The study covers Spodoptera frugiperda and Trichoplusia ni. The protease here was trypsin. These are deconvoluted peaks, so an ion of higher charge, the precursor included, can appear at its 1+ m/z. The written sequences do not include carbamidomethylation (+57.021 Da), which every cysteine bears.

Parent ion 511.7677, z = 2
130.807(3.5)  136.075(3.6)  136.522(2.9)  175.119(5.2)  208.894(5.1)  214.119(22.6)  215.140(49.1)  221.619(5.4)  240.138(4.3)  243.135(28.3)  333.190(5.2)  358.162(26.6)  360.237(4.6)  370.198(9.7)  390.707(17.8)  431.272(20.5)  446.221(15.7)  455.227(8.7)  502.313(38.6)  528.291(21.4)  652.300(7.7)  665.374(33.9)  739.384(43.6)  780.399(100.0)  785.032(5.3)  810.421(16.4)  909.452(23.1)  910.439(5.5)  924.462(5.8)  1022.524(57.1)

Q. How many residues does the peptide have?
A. It has 9 residues.

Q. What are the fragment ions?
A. 360.237 y3, 431.272 y4, 502.313 y5, 665.374 y6, 333.190 y6²⁺, 780.399 y7, 390.707 y7²⁺, 909.452 y8, 455.227 y8²⁺, 243.135 b2, 358.162 b3, 446.221 y8-H2O²⁺, 215.140 a2, 1022.524 precursor, 136.075 immonium Y

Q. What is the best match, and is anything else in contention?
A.
#1 LEDYAAGRK (very high, 99%)

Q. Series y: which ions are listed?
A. y3, y4, y5, y6, y7 and y8.

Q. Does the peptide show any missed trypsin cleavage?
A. 1 left uncut: after R8.